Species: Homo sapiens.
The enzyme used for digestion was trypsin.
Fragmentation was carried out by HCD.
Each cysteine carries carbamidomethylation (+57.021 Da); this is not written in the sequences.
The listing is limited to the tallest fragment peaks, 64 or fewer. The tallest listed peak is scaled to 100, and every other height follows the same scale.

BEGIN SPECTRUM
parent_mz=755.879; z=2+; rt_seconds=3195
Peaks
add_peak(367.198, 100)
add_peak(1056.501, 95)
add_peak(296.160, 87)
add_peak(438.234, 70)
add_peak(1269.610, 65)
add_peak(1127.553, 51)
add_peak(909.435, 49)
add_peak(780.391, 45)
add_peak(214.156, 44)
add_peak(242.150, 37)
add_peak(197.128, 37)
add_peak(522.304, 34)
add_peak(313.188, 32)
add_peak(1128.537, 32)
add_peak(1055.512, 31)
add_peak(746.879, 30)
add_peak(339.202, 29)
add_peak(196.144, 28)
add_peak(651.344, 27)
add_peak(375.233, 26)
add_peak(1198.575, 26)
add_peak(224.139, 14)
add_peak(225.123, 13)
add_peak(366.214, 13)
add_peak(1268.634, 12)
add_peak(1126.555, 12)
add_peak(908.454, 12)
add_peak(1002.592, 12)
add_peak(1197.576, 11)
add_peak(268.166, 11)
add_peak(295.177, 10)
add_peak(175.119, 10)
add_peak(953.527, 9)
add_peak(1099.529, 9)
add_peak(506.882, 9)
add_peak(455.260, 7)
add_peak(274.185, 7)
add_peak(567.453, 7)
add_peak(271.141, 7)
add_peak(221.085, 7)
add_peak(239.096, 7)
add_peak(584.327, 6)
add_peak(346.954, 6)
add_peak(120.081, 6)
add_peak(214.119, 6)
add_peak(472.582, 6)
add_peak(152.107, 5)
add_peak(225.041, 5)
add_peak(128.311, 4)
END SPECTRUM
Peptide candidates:
1. QLAAAFQ[Deamidated]EEFTVR 0.99
Formula: C68H103N17O22; Intensity explained: 75%; Precursor neutral mass: 1509.743 Da
Peak identities:
- y1, 175.119
- y2, 274.185
- y3, 375.233
- y4, 522.304
- y5, 651.344
- y6, 780.391
- y7, 909.435
- y8, 1056.501
- y9, 1127.553
- y10, 1198.575
- y11, 1269.610
- b2, 242.150
- b3, 313.188
- b5, 455.260
- b2-18, 224.139
- b2-17, 225.123
- b3-18, 295.177
- b3-17, 296.160
- b4-18, 366.214
- b4-17, 367.198
- b5-17, 438.234
- b6-18, 584.327
- a2, 214.156
- prec-18^2, 746.879
- int(AAA), 214.119
- imm(F), 120.081